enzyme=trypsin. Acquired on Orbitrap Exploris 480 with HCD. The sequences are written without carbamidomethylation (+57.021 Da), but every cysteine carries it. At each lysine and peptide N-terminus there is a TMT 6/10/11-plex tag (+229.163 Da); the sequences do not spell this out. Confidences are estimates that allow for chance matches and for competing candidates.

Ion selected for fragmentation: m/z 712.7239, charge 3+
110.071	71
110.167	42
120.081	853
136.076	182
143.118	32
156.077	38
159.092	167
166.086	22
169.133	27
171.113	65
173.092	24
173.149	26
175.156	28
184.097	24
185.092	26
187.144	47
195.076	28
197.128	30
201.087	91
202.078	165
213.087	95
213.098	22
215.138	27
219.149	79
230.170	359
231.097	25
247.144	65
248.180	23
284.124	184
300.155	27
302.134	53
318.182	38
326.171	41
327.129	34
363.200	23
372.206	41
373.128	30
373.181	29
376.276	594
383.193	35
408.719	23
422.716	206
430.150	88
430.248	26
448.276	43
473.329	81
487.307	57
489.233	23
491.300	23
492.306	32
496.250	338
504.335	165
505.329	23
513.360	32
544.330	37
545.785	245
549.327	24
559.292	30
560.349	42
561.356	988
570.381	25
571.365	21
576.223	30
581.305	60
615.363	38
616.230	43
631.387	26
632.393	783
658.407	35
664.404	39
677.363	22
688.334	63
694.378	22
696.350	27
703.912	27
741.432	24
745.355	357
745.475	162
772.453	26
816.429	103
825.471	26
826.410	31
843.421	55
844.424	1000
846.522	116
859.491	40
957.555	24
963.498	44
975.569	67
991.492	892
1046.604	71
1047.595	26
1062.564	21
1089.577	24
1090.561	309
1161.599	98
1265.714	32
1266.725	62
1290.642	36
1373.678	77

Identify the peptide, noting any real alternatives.
AEEEGVFVAETLAGQK
Posterior probability: 0.99

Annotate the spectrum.
- imm(F), 120.081
- VA-CO internal, 143.118
- VA internal, 171.113
- AE-CO internal, 173.092
- TL-CO internal, 187.144
- TL-H2O internal, 197.128
- AE internal, 201.087
- ET-H2O internal, 213.087
- TL internal, 215.138
- VF-CO internal, 219.149
- tag ion, 230.170
- ET internal, 231.097
- VF internal, 247.144
- AET-H2O internal, 284.124
- VAE internal, 300.155
- AET internal, 302.134
- FVA internal, 318.182
- y1, 376.276
- b2, 430.248
- y2-NH3, 487.307
- y2, 504.335
- y3-NH3, 544.330
- b3, 559.292
- y3, 561.356
- y4-NH3, 615.363
- y4, 632.393
- b4, 688.334
- b5, 745.355
- y5, 745.475
- a6, 816.429
- b6-H2O, 826.410
- b6, 844.424
- y6, 846.522
- y7-H2O, 957.555
- a7, 963.498
- y7, 975.569
- b7, 991.492
- y8, 1046.604
- a8, 1062.564
- b8, 1090.561
- b9, 1161.599
- b10, 1290.642
- b11-H2O, 1373.678

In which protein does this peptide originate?
Dihydrolipoyl dehydrogenase (AOB46_13485, A0A0N0IVS8, Chryseobacterium indologenes), residues 324 to 339 (other genes whose proteins hold it: 2).

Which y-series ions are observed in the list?
y1, y2, y3, y4, y5, y6, y7 and y8.